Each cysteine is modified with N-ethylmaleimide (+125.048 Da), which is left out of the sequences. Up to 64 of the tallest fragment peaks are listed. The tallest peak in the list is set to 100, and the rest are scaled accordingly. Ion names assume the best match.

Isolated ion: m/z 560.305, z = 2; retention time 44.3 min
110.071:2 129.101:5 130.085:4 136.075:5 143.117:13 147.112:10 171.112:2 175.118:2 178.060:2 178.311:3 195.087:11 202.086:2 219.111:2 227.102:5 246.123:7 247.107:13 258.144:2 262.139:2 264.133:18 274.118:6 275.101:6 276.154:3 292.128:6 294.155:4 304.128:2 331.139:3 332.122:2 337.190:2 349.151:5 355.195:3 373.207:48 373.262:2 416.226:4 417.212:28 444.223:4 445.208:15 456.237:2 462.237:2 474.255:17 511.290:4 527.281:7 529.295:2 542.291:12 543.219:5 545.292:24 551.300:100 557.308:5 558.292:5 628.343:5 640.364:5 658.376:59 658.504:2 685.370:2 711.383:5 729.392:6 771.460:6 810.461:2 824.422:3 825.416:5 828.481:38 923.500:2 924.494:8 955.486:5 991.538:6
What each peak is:
147.112 y1
276.154 y2
373.207 y3
474.255 y4
545.292 y5
658.376 y6
771.460 y7
828.481 y8
991.538 y9
292.128 b2
349.151 b3
462.237 b4
129.101 y1-H2O
130.085 y1-NH3
258.144 y2-H2O
355.195 y3-H2O
527.281 y5-H2O
640.364 y6-H2O
274.118 b2-H2O
275.101 b2-NH3
331.139 b3-H2O
332.122 b3-NH3
444.223 b4-H2O
445.208 b4-NH3
557.308 b5-H2O
558.292 b5-NH3
628.343 b6-H2O
729.392 b7-H2O
955.486 b9-H2O
264.133 a2
551.300 parent-H2O++
143.117 internal GI-CO
171.112 internal GI
227.102 internal PE
136.075 immonium Y
Shortlist: {"QYGILATPEK": "50%", "QYGIIATPEK": "50%"}
The sequence fits with Ile and with Leu.
Observed mass: 1118.595 Da

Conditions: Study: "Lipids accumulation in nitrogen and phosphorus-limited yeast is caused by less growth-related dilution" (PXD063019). The study's record names Yarrowia lipolytica and Rhodotorula toruloides. The sample: strain: IFO0880; material: cells; method: label-free data-dependent acquisition, Orbitrap Fusion Lumos. Digest: trypsin. Precursor fragmentation: HCD.